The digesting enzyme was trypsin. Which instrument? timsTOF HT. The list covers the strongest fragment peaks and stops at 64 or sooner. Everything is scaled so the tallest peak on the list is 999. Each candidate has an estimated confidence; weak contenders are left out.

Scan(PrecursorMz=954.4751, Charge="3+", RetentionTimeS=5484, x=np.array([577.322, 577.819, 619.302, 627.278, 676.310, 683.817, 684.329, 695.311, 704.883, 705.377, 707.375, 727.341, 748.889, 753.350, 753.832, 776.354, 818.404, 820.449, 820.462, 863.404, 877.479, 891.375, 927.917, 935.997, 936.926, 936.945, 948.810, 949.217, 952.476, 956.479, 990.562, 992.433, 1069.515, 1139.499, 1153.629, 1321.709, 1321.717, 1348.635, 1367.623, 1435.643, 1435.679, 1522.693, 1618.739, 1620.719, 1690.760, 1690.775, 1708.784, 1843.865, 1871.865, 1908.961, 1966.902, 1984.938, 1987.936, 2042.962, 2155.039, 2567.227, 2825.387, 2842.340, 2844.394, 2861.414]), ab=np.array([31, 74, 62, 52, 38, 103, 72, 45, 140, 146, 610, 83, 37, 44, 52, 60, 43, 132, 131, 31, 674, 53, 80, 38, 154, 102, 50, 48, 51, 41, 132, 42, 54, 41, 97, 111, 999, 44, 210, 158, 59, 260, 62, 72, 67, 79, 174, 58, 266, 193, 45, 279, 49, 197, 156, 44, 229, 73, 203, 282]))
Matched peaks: 707.38 -> y7, 820.46 -> y8, 877.48 -> y9, 990.56 -> y10, 1153.63 -> y11, 577.32 -> y11(2+), 1321.72 -> y13, 704.88 -> y14(2+), 776.35 -> b8, 891.38 -> b9, 992.43 -> b10, 1139.50 -> b11, 1708.78 -> b17, 1871.87 -> b18, 1984.94 -> b19, 2155.04 -> b21, 1348.64 -> b13-18, 1435.64 -> b14-18, 1522.69 -> b15-18, 1620.72 -> b16-17, 1690.78 -> b17-18, 1966.90 -> b19-18, 1843.87 -> a18, 948.81 -> prec-17(3+), 2861.41 -> prec
Proposed peptides:
1) FAVGDGTQDTFNLSSPAYIGLPTSGAFK (prob. 90%)
Calculated mass: 2860.3919 Da; Bond coverage: 11 of 27; Residues the ladder does not order: F1-Q8, N12-S14, P16-A17, P22-K28